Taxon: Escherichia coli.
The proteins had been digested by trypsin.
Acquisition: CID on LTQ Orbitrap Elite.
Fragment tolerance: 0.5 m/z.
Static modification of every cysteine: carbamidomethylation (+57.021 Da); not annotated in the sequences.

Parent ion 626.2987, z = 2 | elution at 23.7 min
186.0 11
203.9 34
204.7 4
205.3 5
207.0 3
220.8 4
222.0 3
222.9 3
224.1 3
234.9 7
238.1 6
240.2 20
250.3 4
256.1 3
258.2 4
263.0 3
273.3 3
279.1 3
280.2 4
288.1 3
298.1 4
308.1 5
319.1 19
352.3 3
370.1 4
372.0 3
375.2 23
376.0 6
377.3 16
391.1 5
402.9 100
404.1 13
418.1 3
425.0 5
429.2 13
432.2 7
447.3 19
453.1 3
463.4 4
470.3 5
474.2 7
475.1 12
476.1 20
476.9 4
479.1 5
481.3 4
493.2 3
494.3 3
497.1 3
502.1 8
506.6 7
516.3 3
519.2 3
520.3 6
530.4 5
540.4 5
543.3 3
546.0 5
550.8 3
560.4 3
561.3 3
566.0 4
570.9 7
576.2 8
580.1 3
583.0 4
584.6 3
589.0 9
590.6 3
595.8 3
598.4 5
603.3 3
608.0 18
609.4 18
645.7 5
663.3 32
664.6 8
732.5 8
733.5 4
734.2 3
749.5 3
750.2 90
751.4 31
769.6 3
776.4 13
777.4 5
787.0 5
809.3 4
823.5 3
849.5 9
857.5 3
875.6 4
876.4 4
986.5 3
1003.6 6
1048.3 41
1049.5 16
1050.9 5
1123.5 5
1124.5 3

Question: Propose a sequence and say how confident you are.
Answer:
  [-17.0265]-QQYVSSEKDGK [very strong, 99%]

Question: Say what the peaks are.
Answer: {"y2-H2O": 186.0, "y2": 203.9, "b2": 240.2, "y3": 319.1, "a3": 375.2, "b3": 402.9, "b3 M+1": 404.1, "y4-H2O": 429.2, "y4": 447.3, "b4": 502.1, "y5": 576.2, "b5": 589.0, "y6": 663.3, "y7": 750.2, "y7 M+1": 751.4, "y8": 849.5, "b9": 1048.3, "b9 M+1": 1049.5, "y10-NH3": 1123.5, "y10-NH3 M+1": 1124.5}

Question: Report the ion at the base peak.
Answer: m/z 402.9, ion b3, the first 3 residues (QQY), charge 1+.

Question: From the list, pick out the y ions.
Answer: y2, y3, y4, y5, y6, y7 and y8.

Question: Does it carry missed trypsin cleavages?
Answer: Missed cleavages: 1; C-terminal to K8.

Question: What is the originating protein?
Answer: DNA topoisomerase 1 (topA, P06612), residues 837 to 847.